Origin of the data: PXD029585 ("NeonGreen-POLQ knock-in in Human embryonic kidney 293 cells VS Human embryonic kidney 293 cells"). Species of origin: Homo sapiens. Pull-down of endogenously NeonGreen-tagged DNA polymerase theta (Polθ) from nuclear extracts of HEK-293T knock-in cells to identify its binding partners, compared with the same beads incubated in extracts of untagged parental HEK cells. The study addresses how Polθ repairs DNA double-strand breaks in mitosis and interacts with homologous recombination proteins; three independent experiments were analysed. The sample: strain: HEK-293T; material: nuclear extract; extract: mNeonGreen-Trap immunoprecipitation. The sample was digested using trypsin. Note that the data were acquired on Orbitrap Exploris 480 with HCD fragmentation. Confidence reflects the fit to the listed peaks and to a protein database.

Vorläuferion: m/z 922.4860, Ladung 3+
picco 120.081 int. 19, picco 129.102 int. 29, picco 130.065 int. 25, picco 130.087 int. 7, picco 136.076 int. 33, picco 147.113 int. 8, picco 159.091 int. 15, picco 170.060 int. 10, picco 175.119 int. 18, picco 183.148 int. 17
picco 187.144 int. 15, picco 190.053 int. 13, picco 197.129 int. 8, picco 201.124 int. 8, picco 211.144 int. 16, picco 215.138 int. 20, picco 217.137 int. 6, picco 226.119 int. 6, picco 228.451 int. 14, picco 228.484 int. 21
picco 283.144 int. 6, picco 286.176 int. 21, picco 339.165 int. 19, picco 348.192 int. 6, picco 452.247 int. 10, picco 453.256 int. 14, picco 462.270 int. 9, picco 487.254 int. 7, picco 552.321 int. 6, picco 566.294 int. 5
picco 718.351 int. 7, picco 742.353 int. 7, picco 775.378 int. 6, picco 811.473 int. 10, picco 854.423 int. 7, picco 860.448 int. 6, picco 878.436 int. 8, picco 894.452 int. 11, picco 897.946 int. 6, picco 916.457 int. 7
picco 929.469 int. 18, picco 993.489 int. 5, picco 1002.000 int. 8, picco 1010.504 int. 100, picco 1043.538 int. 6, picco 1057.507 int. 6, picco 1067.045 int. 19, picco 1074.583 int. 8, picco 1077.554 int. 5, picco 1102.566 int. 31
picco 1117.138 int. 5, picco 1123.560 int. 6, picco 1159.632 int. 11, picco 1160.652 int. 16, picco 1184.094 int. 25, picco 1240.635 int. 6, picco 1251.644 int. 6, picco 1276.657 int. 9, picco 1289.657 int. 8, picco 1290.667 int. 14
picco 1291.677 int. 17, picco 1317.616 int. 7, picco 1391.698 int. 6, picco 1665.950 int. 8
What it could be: {"TLALYALPQSGWQAVASSVNTEFRR": "90%"}
PTMs: none
Chemical formula: C124H193N35O37
Monoisotopic mass: 2764.4297 Da
Precursor mass error: +2.4 ppm
Bond coverage: 9 of 24
From protein: E3 ubiquitin-protein ligase TM129 (TMEM129, A0AVI4)
Position in protein: 127-151
Residues whose order the peaks leave open: T1-L2, P8-Q9, G11-R24
Assigned peaks:
imm F 120.081
imm Y 136.076
imm W 159.091
y1 175.119
int LP-CO 183.148
a2 187.144
b2-H2O 197.129
int LP 211.144
b2 215.138
int PQ 226.119
b3 286.176
int ALY 348.192
y7-H2O^2+ 452.247
y15^2+ 854.423
y16^2+ 897.946
y18^2+ 1010.504
y19^2+ 1067.045
y20^2+ 1102.566
y21^2+ 1184.094
y22^2+ 1240.635